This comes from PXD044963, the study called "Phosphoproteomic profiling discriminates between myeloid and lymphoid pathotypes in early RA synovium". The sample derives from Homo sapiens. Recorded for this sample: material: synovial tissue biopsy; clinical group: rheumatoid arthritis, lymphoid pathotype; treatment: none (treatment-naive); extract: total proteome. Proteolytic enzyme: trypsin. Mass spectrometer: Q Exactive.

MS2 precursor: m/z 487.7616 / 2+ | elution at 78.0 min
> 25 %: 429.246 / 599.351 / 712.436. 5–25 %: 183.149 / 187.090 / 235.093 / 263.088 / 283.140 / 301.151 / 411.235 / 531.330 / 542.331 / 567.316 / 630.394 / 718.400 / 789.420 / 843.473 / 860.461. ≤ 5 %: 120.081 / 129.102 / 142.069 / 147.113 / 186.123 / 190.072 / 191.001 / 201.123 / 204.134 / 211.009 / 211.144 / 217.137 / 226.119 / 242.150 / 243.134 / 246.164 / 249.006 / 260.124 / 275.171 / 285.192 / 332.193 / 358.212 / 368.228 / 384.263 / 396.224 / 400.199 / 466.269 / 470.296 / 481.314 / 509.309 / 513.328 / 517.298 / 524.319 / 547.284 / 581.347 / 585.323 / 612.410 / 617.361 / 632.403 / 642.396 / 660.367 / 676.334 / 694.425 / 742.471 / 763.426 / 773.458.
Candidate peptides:
1. MMIGLPGAGK [0.99]
Modifications: none
Monoisotopic mass: 973.5089 Da
Mass error: -0.3 ppm
Bond coverage: 9 of 9
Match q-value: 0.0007
Species: Homo sapiens
Neutral mass: 973.509 Da
Fragment assignments:
129.102,y(1)-H2O
147.113,y(1)
183.149,int LP-CO
186.123,y(2)-H2O
204.134,y(2)
211.144,int LP
226.119,int PGA
235.093,a(2)
263.088,b(2)
275.171,y(3)
283.140,int PGAG
332.193,y(4)
429.246,y(5)
542.331,y(6)
599.351,y(7)
712.436,y(8)
843.473,y(9)